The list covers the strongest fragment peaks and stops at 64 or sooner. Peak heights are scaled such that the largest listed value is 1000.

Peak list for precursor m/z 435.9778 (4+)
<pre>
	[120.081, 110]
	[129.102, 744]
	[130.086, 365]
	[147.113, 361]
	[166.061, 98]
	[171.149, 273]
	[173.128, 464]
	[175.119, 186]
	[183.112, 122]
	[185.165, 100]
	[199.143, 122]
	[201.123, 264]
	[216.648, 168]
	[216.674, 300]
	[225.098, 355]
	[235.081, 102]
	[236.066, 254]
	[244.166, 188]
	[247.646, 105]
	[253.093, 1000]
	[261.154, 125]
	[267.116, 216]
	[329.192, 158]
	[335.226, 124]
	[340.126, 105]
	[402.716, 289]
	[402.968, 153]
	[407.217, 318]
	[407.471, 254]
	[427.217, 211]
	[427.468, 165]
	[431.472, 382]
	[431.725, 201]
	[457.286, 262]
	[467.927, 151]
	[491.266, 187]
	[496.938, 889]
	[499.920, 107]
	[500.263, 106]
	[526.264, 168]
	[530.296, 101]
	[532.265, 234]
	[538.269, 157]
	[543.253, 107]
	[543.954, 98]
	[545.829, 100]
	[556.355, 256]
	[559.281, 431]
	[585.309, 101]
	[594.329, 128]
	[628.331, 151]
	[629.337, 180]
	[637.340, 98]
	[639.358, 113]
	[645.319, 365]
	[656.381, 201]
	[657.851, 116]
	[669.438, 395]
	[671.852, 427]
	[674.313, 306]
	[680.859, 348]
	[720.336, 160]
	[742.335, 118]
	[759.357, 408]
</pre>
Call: DHSGFRGNTIPRGAAGK [strong, 90%]
Mods: none
Monoisotopic mass: 1739.8816 Da
Precursor error: +0.3 ppm
Intensity explained: 39%
Bonds covered: 5 of 16
Taxon: Mus musculus
Observed mass: 1739.882 Da
Stretches of unproven order: G4-I10, P11-G16
Peak identities:
120.081 imm. F
129.102 y1-18
130.086 y1-17
147.113 y1
225.098 a2
235.081 b2-18
253.093 b2
340.126 b3
407.217 y16(4+)
407.471 y16(4+) isotope
431.472 precursor-18(4+)
431.725 precursor-17(4+)
467.927 y14(3+)
496.938 y15(3+)
532.265 b16(3+)
543.253 b10(2+)
639.358 y7-17
656.381 y7

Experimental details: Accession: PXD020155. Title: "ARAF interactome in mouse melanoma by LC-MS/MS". organism=Mus musculus. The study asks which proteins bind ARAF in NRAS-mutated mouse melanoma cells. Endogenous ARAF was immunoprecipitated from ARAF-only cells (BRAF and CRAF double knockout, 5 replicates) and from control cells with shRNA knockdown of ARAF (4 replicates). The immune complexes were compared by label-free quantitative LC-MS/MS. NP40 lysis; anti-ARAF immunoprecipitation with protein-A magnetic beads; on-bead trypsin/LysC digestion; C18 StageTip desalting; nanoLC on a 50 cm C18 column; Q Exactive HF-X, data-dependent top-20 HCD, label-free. Conditions of this sample: strain: NRAS-mutated mouse melanoma cells; material: cultured melanoma cells; medium: HAM F-12 with 10% fetal bovine serum; extract: anti-ARAF immunoprecipitation, on-bead tryptic digest. Digest: trypsin. The mass spectrometer used was Q Exactive HF-X, with HCD as the fragmentation method.